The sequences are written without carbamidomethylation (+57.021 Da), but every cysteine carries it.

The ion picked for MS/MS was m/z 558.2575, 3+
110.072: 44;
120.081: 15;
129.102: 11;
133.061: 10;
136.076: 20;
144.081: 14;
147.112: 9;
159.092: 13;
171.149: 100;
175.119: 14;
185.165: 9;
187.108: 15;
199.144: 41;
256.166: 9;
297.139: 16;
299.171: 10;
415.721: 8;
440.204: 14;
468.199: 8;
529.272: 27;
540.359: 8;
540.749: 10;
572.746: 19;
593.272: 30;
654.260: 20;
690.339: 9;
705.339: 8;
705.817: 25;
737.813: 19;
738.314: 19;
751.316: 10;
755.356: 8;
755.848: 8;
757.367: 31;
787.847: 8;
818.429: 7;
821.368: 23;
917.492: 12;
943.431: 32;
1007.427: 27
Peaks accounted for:
175.119 → y1 +R
593.272 → y5
297.139 → y5++
821.368 → y7 +PM
1007.427 → y9 +GE
572.746 → y10++ +H
737.813 → y13++ +GSW
199.144 → b2 +VV
256.166 → b3 +G
529.272 → b5 +SW
540.749 → b10++
757.367 → y7-CH4SO
943.431 → y9-CH4SO
705.817 → y13-CH4SO++
705.339 → b7-H2O
171.149 → a2
468.199 → int. GSWH
110.072 → immonium H
159.092 → immonium W
738.314 → y13++ 13C
Interpretation: VVGSWHGEPMPM[+15.9949]SSR
Reliability: 0.99
Share of listed intensity explained: 70%
Taxon: Mycobacterium tuberculosis
Measured neutral mass: 1671.751 Da
Stretches of unproven order: S4-W5, G7-E8, P9-M10, P11-S14

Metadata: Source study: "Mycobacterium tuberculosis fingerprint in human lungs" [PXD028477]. Species listed for the study: Homo sapiens and Mycobacterium tuberculosis H37Rv. Sample conditions: material: exhaled breath condensate; extract: total protein, trypsin digest. Digestion was done with trypsin. Instrument = Q Exactive HF-X.